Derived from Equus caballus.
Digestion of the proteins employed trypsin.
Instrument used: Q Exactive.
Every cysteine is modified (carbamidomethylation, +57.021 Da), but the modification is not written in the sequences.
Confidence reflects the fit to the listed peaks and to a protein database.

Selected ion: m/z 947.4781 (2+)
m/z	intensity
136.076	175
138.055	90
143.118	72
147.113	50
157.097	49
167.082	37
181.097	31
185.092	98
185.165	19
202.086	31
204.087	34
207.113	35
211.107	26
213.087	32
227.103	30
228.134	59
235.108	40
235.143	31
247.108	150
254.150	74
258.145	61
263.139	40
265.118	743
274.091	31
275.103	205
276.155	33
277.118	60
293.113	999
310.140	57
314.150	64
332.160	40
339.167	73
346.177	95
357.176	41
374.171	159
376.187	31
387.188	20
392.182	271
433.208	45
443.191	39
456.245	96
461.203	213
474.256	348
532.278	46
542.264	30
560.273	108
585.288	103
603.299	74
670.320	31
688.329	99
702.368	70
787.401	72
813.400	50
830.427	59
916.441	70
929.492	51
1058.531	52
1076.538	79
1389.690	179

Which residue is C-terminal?
Lysine (K).

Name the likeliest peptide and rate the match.
EYVLPSFEVQVEPTEK
Estimated confidence: very high

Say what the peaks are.
136.076	imm. Y
147.113	y1
157.097	PS-CO internal
167.082	PS-H2O internal
185.092	PS internal
207.113	SF-CO internal
227.103	EP internal
228.134	VQ internal
235.108	SF internal
235.143	YV-CO internal
258.145	y2-H2O
263.139	YV internal
265.118	a2
275.103	b2-H2O
276.155	y2
277.118	FE internal
293.113	b2
314.150	PSF-H2O internal
332.160	PSF internal
339.167	EVQ-H2O internal
357.176	EVQ internal
374.171	b3-H2O
376.187	FEV internal
392.182	b3
456.245	y4-H2O
461.203	PSFE internal
474.256	y4
560.273	PSFEV internal
585.288	y5-H2O
603.299	y5
688.329	PSFEVQ internal
702.368	y6
813.400	y7-NH3
830.427	y7
929.492	y8
1058.531	y9
1389.690	y12

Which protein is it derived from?
Complement C3 (C3, A0A9L0RG95), residues 299 to 314.

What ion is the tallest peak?
Identity of m/z 293.113: b2 - the first 2 residues (EY), charge 1+.

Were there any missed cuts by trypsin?
No site was missed.

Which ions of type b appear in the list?
b2 and b3.